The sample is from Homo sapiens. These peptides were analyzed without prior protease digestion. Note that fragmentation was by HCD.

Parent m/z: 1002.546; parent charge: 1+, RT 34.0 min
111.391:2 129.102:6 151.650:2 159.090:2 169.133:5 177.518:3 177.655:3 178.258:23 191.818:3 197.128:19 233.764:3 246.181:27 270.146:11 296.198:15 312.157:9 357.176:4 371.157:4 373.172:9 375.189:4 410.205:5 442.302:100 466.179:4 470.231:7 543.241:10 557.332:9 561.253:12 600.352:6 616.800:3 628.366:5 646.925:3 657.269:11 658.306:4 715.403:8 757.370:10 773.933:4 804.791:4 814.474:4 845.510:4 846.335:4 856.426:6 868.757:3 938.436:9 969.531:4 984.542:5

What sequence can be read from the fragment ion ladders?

At charge 1+, a precursor m/z of 1002.546 gives a neutral mass of 1001.539 Da.

y series, reading in from the C-terminus, initial value water plus a proton (19.018):
y2 246.181: +227.163 = a gap consistent with K + V
y4 442.302: +196.121 = a gap consistent with P + V
y5 557.332: +115.030 = D
y6 628.366: +71.034 = A
y7 715.403: +87.037 = S
y8 814.474: +99.071 = V
Gap between the last y ion and the whole peptide (MH+): 188.07 = a gap consistent with G + M, or S + T

b-ion series, N-terminus onward, starting at 1.007 (a proton):
b? 375.189: +374.182 = an unresolved gap
b? 561.253: +186.064 = a gap consistent with W, or A + D, or E + G
b? 658.306: +97.053 = P
b? 757.370: +99.064 = V
b? 856.426: +99.056 = V
End of the b ladder to MH+ - H2O: 128.11 = K

Sequence with mass gaps: {188.07}VSADPVVK.

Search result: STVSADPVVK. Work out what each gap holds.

- ST: calculated 188.080, observed 188.07
Total: 1001.539 Da calculated, 1001.539 Da from the precursor.

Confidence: 99%
Matched peaks: 129.102 [y1-H2O] | 169.133 [int. PV-CO] | 197.128 [int. PV] | 246.181 [y2] | 296.198 [int. PVV] | 312.157 [int. DPV] | 371.157 [int. SADP] | 373.172 [int. VSAD] | 375.189 [b4] | 442.302 [y4] | 543.241 [b6-H2O] | 557.332 [y5] | 561.253 [b6] | 628.366 [y6] | 658.306 [b7] | 715.403 [y7] | 757.370 [b8] | 814.474 [y8] | 856.426 [b9] | 984.542 [prec-H2O]